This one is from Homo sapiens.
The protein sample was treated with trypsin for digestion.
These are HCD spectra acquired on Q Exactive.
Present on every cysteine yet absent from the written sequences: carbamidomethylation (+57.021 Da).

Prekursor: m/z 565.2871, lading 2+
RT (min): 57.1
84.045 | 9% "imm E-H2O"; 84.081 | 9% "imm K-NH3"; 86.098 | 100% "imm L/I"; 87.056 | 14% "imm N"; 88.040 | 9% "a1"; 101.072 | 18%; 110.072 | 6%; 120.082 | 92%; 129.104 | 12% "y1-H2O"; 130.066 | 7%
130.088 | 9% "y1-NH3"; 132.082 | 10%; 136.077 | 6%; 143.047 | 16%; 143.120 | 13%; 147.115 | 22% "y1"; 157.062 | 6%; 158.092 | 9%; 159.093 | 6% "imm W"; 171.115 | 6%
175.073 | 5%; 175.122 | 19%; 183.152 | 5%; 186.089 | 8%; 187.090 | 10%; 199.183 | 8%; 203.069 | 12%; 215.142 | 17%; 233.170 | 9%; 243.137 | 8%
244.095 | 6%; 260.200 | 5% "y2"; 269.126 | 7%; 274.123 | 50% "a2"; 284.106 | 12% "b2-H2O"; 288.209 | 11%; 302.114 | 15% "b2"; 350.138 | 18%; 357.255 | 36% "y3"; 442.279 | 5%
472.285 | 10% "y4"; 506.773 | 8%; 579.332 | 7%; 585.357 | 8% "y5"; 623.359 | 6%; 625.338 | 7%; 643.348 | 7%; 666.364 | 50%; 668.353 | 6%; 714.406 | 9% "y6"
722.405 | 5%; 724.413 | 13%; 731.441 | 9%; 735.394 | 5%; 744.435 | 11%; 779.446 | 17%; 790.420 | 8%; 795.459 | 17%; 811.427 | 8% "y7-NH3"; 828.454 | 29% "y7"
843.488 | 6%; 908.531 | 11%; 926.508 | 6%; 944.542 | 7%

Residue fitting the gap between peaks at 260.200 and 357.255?
gap=97.055; residue=proline (P); residue mass=97.053

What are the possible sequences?
- DWNEIDPIK	very strong

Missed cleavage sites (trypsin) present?
None.

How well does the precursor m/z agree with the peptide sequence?
With a calculated m/z of 565.2798, the error comes to +12.8 ppm.